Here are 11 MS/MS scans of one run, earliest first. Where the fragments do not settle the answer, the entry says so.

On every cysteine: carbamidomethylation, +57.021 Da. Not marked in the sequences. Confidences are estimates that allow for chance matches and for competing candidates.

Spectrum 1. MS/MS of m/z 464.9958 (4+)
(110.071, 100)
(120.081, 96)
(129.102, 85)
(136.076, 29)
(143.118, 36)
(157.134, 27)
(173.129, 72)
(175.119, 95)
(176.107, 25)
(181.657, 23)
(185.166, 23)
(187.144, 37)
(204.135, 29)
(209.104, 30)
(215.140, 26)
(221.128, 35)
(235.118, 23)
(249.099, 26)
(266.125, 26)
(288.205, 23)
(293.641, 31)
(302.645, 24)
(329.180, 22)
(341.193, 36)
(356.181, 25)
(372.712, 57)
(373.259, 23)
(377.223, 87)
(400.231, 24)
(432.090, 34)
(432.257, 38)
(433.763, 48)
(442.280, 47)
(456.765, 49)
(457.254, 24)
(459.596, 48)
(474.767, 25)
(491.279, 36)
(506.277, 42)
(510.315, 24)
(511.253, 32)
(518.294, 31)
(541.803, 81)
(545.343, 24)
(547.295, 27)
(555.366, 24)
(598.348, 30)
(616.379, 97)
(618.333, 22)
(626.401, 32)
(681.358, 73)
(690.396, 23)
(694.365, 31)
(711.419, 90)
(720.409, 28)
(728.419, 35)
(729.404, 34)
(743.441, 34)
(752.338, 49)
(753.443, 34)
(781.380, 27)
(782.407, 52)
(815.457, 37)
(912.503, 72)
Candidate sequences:
  VAEIEHQHPSFAHVVR at M+1, 0.90
Modifications: none
Peak identities: H immonium 110.071; F immonium 120.081; a2 143.118; y1 175.119; y3 373.259; y4 510.315; y6 728.419; y7 815.457; y8 912.503

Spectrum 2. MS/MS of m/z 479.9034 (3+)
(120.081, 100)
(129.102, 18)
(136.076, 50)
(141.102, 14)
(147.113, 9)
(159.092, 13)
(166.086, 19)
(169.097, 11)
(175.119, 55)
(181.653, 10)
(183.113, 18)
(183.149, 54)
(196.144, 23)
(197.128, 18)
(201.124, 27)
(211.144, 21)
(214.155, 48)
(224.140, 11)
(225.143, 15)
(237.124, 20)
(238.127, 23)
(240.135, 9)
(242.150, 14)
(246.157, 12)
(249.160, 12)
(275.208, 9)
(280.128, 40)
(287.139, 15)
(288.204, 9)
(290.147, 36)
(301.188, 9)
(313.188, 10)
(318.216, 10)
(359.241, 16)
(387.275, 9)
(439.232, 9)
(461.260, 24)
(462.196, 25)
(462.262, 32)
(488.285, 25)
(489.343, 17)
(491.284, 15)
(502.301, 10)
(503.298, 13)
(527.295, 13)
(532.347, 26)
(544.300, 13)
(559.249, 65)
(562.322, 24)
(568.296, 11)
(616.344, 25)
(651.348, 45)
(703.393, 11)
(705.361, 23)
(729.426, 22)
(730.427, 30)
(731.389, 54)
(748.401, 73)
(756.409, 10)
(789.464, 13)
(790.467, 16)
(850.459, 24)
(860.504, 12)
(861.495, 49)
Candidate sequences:
  IRQEFGFPGDDR at M+1, 0.99
Modifications: none
Peak identities: F immonium 120.081; y1 175.119; y5++ 280.128; y2 290.147; y4 462.196; b4 527.295; y5 559.249; a6 703.393; b6 731.389

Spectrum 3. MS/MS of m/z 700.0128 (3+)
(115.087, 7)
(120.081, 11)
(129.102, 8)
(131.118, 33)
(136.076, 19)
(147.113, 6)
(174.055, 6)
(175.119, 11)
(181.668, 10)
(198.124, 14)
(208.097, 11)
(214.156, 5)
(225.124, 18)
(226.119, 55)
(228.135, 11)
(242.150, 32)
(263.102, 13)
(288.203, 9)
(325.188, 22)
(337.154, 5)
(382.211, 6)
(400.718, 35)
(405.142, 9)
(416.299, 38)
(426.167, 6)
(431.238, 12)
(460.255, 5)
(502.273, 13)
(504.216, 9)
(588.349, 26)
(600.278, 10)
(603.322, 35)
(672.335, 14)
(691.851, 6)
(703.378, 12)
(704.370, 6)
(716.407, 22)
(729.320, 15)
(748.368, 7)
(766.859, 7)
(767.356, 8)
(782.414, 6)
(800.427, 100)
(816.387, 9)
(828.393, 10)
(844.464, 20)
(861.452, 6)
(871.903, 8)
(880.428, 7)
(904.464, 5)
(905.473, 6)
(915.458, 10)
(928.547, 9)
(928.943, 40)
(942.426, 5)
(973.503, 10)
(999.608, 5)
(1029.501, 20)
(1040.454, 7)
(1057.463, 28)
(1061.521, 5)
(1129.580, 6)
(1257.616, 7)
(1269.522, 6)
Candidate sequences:
  LQPQVGW(+31.99)EVNDPDGDLRK, 0.85
Modifications: dioxidation on W7
Peak identities: y1-H2O 129.102; y1 147.113; internal QP-CO 198.124; a2 214.156; b2-NH3 225.124; internal QP 226.119; internal QV 228.135; b2 242.150; internal PQV 325.188; internal PQVG 382.211; y7++ 400.718; internal GW(+31.99)E 405.142; y3 416.299; y5 588.349; internal PQVGW(+31.99) 600.278; y6 703.378; internal PQVGW(+31.99)E 729.320; y13++ 766.859; y13++ iso1 767.356; y7-H2O 782.414; y7 800.427; y14++ 816.387; y15-NH3++ 871.903; y15++ 880.428; y8 915.458; y16++ 928.943; y9 1029.501; y11 1257.616

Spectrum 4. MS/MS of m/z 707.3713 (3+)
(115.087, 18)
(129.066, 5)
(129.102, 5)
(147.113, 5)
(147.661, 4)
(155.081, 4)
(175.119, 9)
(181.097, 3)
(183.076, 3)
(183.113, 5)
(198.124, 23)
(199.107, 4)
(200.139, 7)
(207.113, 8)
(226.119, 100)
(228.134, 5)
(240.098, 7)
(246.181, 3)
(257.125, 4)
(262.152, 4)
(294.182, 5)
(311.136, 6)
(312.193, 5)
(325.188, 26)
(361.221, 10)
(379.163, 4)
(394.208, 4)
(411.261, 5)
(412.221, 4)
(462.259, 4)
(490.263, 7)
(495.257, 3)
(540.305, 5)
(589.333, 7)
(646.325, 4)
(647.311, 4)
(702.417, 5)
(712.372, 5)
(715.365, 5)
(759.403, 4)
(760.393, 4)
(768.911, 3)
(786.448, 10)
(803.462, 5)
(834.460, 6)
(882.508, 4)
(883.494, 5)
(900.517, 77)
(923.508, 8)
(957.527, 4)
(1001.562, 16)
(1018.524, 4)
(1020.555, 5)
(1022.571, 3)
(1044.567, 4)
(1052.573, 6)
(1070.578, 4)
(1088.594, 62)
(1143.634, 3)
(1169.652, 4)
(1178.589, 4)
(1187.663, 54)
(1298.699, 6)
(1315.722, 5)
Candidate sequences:
  GYKPVDTSVAITQINGDNVK at M+1, 0.35
  AGDFIDICNLKVANVTVDR, 0.05
More than one peptide fits the precursor and some of the fragments.
Peak identities (best match): y1-H2O 129.102; y1 147.113; y2 246.181; y6 646.325; y7 759.403; b10 1018.524

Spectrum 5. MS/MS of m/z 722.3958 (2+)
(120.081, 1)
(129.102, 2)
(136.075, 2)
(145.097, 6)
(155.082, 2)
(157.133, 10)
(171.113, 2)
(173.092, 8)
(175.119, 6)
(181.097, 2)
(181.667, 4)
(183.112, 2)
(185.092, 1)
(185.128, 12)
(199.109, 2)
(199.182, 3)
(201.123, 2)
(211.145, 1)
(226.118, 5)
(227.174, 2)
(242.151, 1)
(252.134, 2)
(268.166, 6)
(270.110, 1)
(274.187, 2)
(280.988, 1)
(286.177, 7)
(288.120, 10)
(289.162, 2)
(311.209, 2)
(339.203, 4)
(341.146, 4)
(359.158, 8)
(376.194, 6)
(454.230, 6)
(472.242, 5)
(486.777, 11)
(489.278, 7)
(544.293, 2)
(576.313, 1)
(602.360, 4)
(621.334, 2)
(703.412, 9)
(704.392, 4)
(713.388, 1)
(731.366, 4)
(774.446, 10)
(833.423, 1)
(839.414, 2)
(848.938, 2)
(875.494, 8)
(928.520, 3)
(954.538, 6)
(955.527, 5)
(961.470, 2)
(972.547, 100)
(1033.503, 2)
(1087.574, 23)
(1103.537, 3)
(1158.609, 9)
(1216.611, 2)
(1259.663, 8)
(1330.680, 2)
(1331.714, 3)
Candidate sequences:
  IATADPTATLLSNR, 0.99
Modifications: none
Peak identities: internal AT-CO 145.097; internal AT-H2O 155.082; a2 157.133; internal PT-CO 171.113; internal AT 173.092; y1 175.119; internal PT-H2O 181.097; internal LS-H2O 183.112; b2 185.128; internal PT 199.109; internal LL-CO 199.182; internal LS 201.123; internal LL 227.174; b3-H2O 268.166; internal TAD-H2O 270.110; b3 286.177; internal TAD 288.120; y2 289.162; b4-H2O 339.203; internal ATAD 359.158; y3 376.194; b5-H2O 454.230; b5 472.242; y9++ 486.777; y4 489.278; y10++ 544.293; y5 602.360; y12-H2O++ 621.334; y6 703.412; precursor-H2O++ 713.388; y7 774.446; y8 875.494; y9-H2O 954.538; y9 972.547; y10 1087.574; y11 1158.609; y12 1259.663

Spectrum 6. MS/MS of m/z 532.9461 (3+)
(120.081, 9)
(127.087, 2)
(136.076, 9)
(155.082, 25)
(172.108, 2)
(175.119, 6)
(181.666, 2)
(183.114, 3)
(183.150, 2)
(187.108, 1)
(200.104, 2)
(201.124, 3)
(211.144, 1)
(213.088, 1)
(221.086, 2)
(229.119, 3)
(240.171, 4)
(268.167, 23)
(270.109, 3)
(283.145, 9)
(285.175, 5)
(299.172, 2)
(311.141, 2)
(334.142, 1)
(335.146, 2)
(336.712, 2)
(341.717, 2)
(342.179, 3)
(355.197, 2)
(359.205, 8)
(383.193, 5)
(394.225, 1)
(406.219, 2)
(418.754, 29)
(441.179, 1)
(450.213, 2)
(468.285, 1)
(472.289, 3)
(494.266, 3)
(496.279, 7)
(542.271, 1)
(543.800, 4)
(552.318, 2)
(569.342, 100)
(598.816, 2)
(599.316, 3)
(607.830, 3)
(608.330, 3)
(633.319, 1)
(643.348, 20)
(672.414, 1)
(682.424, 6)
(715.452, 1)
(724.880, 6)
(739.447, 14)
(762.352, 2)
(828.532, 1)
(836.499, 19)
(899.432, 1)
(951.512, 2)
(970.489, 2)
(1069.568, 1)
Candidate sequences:
  FYAQVAEDEVLRR at M+1, 0.99
Modifications: none
Peak identities: F immonium 120.081; Y immonium 136.076; y1 175.119; a2 283.145; internal AQV 299.172; b2 311.141; y5++ 336.712; y6++ 394.225; y8++ 494.266; y9++ 543.800; y10-NH3++ 599.316; y10++ 607.830; y10++ iso1 608.330; y11++ 643.348; y5 672.414; y12++ 724.880; y8-NH3 970.489; y9-NH3 1069.568

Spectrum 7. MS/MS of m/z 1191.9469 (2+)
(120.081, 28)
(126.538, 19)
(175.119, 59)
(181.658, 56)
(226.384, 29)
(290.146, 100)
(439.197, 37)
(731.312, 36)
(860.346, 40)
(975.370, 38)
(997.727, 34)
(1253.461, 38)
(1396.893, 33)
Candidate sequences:
  AYFGMAPM(+15.99)EDYDDEYYDDR at M+1, 0.75
  AYFGM(+15.99)APMEDYDDEYYDDR at M+1, 0.10
Positional isomers that this scan does not fully resolve.
Peak identities (best match): F immonium 120.081; y1 175.119; y2 290.146; b4 439.197; y6 860.346; y7 975.370; y9 1253.461

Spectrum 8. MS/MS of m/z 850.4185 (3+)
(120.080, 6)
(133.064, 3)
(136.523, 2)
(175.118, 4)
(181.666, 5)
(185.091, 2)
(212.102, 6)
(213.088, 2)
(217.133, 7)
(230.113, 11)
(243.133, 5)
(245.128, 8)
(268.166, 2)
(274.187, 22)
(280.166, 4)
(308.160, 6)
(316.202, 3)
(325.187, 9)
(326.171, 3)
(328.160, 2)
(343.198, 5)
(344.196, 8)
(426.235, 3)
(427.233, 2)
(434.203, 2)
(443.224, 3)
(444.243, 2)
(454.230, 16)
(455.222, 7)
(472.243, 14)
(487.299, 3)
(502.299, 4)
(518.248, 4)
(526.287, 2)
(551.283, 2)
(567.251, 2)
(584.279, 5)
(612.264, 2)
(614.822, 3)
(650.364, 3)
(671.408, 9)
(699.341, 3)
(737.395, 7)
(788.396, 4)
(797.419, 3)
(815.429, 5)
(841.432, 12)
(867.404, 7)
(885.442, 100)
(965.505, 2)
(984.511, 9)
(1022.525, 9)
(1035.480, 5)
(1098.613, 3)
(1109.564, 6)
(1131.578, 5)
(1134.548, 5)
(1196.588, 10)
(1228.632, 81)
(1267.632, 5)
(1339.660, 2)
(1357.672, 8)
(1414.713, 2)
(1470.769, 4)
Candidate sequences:
  QAQQQPDAPAVFASSGDLSYAQLR at M+1, 0.99
Modifications: none
Peak identities: F immonium 120.080; y1 175.118; b3 328.160; y4 487.299; b5-NH3 567.251; b5 584.279; y5 650.364; y13-NH3++ 699.341; y6 737.395; y16++ 841.432; b8 867.404; y8 965.505; y9 1022.525; b10 1035.480; y10 1109.564; b11 1134.548; y11 1196.588; y12 1267.632; y13 1414.713

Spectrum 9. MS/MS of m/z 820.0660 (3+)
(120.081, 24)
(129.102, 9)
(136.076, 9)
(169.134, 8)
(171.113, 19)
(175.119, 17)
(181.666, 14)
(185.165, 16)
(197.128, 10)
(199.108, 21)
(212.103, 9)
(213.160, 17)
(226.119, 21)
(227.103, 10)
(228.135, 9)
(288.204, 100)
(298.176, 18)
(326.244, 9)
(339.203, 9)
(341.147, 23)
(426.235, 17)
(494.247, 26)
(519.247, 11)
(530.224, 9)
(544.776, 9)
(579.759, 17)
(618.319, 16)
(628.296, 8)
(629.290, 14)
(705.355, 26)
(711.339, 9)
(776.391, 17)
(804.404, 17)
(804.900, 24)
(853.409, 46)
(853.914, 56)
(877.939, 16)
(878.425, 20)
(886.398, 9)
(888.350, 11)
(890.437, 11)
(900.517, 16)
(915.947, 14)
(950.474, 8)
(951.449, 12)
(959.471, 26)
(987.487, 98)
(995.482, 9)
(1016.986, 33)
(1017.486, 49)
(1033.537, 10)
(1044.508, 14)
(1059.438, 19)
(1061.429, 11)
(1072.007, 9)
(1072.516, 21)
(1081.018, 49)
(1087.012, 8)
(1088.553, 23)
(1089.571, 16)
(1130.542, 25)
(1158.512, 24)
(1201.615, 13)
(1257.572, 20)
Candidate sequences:
  TPVQDYFGEVVLTPNASGGTDLR and a sodium ion in place of a proton (+21.982 Da), position not fixed by the fragments, 0.90
Peak identities: F immonium 120.081; Y immonium 136.076; internal PV-CO 169.134; a2 171.113; y1 175.119; internal VL-CO 185.165; internal PV 197.128; b2 199.108; internal PN 212.103; internal VL 213.160; internal VQ 228.135; y2 288.204; b3 298.176; b4 426.235; y10++ 494.247; y11++ 544.776; y6 618.319; y7 705.355; y8 776.391; y16++ 804.404; y16++ iso1 804.900; y17++ 877.939; y9 890.437; y18-H2O++ 950.474; y18++ 959.471; y10 987.487; y19++ 1016.986; y19++ iso1 1017.486; b9 1059.438; y20-H2O++ 1072.007; y20-H2O++ iso1 1072.516; y20++ 1081.018; y21++ 1130.542; b10 1158.512; y12 1201.615; b11 1257.572

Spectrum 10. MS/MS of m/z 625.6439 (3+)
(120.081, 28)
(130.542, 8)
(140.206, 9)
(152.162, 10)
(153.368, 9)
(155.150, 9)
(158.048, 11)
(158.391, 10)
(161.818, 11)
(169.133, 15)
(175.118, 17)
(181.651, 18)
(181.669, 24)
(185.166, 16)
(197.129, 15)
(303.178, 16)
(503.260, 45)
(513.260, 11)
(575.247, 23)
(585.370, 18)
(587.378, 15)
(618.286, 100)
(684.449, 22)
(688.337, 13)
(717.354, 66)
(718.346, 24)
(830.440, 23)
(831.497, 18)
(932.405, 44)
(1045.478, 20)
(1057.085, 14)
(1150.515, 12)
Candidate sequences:
  AGEW(+31.99)VLEDLLVDAEQR, 0.85
Modifications: dioxidation on W4
Peak identities: y1 175.118; y2 303.178; y4 503.260; b5 575.247; y5 618.286; b6 688.337; y6 717.354; y7 830.440; b8 932.405; b9 1045.478

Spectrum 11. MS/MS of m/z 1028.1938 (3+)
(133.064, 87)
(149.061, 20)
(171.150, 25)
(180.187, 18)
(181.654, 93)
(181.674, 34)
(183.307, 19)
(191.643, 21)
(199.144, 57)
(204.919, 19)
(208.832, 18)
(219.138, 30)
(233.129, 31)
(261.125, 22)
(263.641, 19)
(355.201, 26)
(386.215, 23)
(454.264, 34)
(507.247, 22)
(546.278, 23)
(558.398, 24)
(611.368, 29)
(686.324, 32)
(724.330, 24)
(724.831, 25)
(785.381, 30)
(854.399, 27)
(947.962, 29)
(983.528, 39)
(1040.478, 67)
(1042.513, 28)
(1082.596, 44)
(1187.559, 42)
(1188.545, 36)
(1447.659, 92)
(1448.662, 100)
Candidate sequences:
  VVVPAMLGTDVPTGVVVPYFWSDQYDVK at M+1, 0.90
Modifications: none
Peak identities: a2 171.150; b2 199.144; internal VPTG 355.201; internal PTGVV 454.264; y4-NH3 507.247; y11++ 724.330; y11++ iso1 724.831; y7 854.399; b10 983.528; y8 1040.478; b11 1082.596; y9 1187.559; y11 1447.659; y11 iso1 1448.662

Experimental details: The sample is from Mycobacterium tuberculosis H37Rv. Protease: trypsin. Spectra from Orbitrap Eclipse.